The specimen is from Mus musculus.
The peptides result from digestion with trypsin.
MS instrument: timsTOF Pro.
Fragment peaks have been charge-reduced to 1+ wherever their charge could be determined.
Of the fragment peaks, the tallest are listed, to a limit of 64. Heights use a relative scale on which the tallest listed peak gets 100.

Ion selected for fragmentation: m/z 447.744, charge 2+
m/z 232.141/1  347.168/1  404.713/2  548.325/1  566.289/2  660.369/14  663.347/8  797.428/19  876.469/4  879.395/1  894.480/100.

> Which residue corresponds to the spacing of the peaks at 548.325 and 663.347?
Gap: 115.022 | Match: aspartate (D) | Residue mass: 115.027

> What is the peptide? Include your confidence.
PHK[+86.0368]VDGR 90%

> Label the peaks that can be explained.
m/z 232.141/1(y2)  347.168/1(y3)  404.713/2(n/a)  548.325/1(b4)  566.289/2(n/a)  660.369/14(y5)  663.347/8(b5)  797.428/19(y6)  876.469/4(n/a)  879.395/1(n/a)  894.480/100(prec).

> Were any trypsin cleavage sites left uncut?
No.

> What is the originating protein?
Heterogeneous nuclear ribonucleoprotein A1 (Hnrnpa1, P49312), residues 76 to 82; number of other genes with the same peptide: 2.